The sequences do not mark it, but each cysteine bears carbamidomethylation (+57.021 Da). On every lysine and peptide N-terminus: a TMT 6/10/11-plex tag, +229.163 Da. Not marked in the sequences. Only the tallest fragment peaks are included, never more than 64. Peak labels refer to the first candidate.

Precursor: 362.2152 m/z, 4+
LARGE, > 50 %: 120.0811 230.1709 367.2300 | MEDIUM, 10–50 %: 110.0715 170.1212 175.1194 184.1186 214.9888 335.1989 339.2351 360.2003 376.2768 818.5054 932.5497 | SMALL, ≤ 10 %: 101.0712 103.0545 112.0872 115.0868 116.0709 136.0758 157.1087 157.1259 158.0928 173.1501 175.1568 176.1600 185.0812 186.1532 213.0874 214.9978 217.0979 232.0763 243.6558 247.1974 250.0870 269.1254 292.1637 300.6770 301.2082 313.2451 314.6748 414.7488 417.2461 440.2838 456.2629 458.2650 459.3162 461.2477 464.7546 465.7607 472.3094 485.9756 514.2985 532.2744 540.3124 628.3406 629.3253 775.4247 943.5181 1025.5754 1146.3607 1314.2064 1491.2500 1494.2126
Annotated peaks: {"whole tag": 230.1709, "Imm-F": 120.0811, "b1": 367.2300, "y1": 175.1194, "y6": 932.5497, "y3": 360.2003, "Imm-H": 110.0715, "b1^2+": 184.1186, "y5": 818.5054, "a1": 339.2351, "y4": 461.2477, "y1-NH3": 158.0928, "b3^2+": 314.6748, "Imm-R-NH3": 112.0872, "y7^2+": 540.3124, "int(NK)": 472.3094, "b2": 514.2985, "Imm-Q": 101.0712, "y6-NH3^2+": 458.2650, "y1-H2O": 157.1087, "b3": 628.3406, "int(KT)": 459.3162}
Shortlist:
  HFNKTGQR 99%
PTMs: only the fixed ones
Chemical formula: C58[13C]8H106N18[15N]2O16
Intensity explained: 65%
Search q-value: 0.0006
Protein: Ubiquitin carboxyl-terminal hydrolase 5 (USP5, P45974)
Residues: 61-68
Organism: Homo sapiens
Neutral mass: 1444.832 Da
Order not shown by the fragments: G6-Q7

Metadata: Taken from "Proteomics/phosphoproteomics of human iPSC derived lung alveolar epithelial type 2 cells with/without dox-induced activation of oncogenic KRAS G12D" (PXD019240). Organism(s): Homo sapiens. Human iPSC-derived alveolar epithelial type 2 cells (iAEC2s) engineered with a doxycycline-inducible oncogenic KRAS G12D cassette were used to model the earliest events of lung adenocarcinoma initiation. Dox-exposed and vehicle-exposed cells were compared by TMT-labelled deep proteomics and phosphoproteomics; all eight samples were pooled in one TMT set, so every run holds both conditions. Conditions of this sample: strain: iPSC line with NKX2-1 GFP and SFTPC tdTomato reporters; material: iPSC-derived alveolar epithelial type 2 cells; genotype: doxycycline-inducible KRAS G12D in AAVS1; extract: whole proteome; tmt mix: doxycycline vs vehicle. The proteins had been digested by trypsin. Acquisition was done on Q Exactive HF-X. The software merged each recognised isotope cluster into one peak at charge 1.